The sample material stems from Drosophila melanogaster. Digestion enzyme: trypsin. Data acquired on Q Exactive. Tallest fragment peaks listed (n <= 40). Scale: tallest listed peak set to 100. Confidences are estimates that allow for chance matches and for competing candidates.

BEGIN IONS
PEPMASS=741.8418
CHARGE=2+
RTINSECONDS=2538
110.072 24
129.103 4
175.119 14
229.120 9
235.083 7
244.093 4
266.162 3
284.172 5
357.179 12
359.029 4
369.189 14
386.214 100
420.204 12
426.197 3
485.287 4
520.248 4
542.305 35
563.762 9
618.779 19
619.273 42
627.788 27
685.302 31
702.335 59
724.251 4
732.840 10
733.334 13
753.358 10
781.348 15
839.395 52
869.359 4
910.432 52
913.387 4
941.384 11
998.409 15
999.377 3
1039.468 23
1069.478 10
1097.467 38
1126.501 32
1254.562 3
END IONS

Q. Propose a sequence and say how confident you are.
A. LDQSEAHC[+57.0215]GVPNR
Reliability: 99%

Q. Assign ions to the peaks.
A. y1 at 175.119, y3 at 386.214, y4 at 485.287, y5 at 542.305, y6 at 702.335, y7 at 839.395, y7++ at 420.204, y8 at 910.432, y9 at 1039.468, y9++ at 520.248, y10 at 1126.501, y10++ at 563.762, y11 at 1254.562, y11++ at 627.788, y12++ at 685.302, b2 at 229.120, b3 at 357.179, b7 at 781.348, b8 at 941.384, b9 at 998.409, b10 at 1097.467, y3-NH3 at 369.189, y11-H2O++ at 618.779, y11-NH3++ at 619.273, b4-H2O at 426.197, a7 at 753.358, a8 at 913.387, a10 at 1069.478, p-H2O++ at 732.840, p-NH3++ at 733.334, int(DQ) at 244.093, immonium H at 110.072

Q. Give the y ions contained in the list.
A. y1, y3, y4, y5, y6, y7, y8, y9, y10, y11 and y12.

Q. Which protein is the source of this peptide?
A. Larval serum protein 2 (Lsp2, Q24388), residues 600 to 612.